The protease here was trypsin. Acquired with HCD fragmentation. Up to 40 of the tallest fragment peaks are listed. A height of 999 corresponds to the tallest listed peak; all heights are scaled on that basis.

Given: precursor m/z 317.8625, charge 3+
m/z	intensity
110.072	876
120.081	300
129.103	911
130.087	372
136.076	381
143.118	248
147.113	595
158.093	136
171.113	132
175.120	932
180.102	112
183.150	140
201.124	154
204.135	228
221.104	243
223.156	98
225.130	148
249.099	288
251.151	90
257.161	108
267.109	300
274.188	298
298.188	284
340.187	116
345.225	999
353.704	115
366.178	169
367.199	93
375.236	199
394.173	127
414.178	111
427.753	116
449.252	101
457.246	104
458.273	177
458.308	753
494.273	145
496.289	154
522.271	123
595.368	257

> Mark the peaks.
175.120 y1 +R, 274.188 y2 +V, 345.225 y3 +A, 458.308 y4 +L, 595.368 y5 +H, 298.188 y5^2, 494.273 b4, 158.093 y1-17, 257.161 y2-17, 353.704 y6-18^2, 340.187 b3-17, 143.118 int AV-28, 171.113 int AV, 223.156 int HL-28, 249.099 int EH-18, 251.151 int HL, 267.109 int EH, 366.178 int VEH, 110.072 imm(H)

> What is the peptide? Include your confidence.
KVEHLAVR (confidence 99%)

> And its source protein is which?
RANBP2-like and GRIP domain-containing protein 1 (RGPD1, P0DJD0, Homo sapiens), residues 1424 to 1431; number of other genes with the same peptide: 6.